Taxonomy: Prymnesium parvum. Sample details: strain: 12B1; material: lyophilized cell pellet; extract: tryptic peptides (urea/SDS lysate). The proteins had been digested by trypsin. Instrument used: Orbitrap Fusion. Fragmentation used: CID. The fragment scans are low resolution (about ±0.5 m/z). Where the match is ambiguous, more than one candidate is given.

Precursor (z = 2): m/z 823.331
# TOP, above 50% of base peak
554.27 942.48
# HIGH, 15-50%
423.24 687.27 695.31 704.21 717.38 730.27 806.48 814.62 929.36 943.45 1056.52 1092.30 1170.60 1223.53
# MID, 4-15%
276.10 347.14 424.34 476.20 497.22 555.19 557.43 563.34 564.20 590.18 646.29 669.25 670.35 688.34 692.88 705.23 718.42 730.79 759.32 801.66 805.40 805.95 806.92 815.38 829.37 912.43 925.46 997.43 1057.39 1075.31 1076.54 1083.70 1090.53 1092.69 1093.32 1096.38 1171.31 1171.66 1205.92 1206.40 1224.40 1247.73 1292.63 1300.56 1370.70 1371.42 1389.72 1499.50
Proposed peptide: GEC[Carbamidomethyl]ENNPQYMFEK [0.99]
Modified residues: carbamidomethylation on C3 | Protein's organism: Prymnesium parvum | Precursor neutral mass: 1644.647 Da
Peak labels: 276.10 [y2] | 347.14 [b3] | 423.24 [y3] | 424.34 [y3 isotope] | 476.20 [b4] | 554.27 [y4] | 555.19 [y4 isotope] | 590.18 [b5] | 687.27 [b6-NH3] | 688.34 [b6-NH3 isotope] | 704.21 [b6] | 705.23 [b6 isotope] | 717.38 [y5] | 718.42 [y5 isotope] | 730.27 [y11++] | 814.62 [p-H2O++] | 912.43 [b8-NH3] | 925.46 [y7-NH3] | 929.36 [b8] | 942.48 [y7] | 943.45 [y7 isotope] | 1056.52 [y8] | 1057.39 [y8 isotope] | 1075.31 [b9-NH3] | 1092.30 [b9] | 1170.60 [y9] | 1206.40 [b10-NH3] | 1223.53 [b10] | 1224.40 [b10 isotope] | 1370.70 [b11] | 1499.50 [b12]